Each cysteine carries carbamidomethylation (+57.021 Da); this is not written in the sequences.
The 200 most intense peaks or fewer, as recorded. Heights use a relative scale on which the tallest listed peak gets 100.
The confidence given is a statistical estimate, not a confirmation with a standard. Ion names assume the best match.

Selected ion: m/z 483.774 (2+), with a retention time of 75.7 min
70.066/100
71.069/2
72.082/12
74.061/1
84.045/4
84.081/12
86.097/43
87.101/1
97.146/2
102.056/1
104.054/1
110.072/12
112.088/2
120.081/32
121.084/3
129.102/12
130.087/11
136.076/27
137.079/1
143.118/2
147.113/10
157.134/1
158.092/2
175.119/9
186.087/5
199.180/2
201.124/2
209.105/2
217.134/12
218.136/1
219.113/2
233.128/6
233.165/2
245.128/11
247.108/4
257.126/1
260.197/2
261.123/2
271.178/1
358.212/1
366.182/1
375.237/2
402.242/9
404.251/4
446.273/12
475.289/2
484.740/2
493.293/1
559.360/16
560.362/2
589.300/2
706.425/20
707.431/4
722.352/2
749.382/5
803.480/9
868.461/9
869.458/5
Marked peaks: 175.119 (y1), 375.237 (y3), 446.273 (y4), 559.360 (y5), 706.425 (y6), 803.480 (y7), 402.242 (y7++), 261.123 (b2), 158.092 (y1-NH3), 271.178 (y2-NH3), 358.212 (y3-NH3), 233.128 (a2), 201.124 (int. SL), 217.134 (int. PF-CO), 245.128 (int. PF), 70.066 (imm. P), 86.097 (imm. L/I), 112.088 (imm. R-NH3), 120.081 (imm. F), 136.076 (imm. Y), 71.069 (imm. P iso1), 87.101 (imm. L/I iso1), 121.084 (imm. F iso1), 137.079 (imm. Y iso1), 218.136 (int. PF-CO iso1), 560.362 (y5 iso1), 707.431 (y6 iso1)
Sequences that fit:
* YPFLASLR, 99%
Modified residues: none
Chemical formula: C47H71N11O11
Explained intensity: 72%
Cleavages seen: 6 of 7
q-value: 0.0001
Protein: NADH-quinone oxidoreductase subunit H (nuoH, A1B487)
Neutral mass: 965.533 Da
Residues whose order the peaks leave open: S6-L7

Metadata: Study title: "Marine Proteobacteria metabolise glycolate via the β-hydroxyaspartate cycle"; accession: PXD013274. The sample under study is from Paracoccus denitrificans PD1222. Mid-exponential cells in minimal medium with succinate or glycolate; SDS lysis with heat and sonication, TCEP reduction, iodoacetamide alkylation, SP3 cleanup, trypsin digestion, C18 desalting; LC-MS/MS on Q Exactive. Conditions of this sample: strain: PD1222; material: cells; time: mid-exponential phase; extract: SDS lysate, tryptic peptides (SP3). Protein cleavage by trypsin. Source instrument: Q Exactive.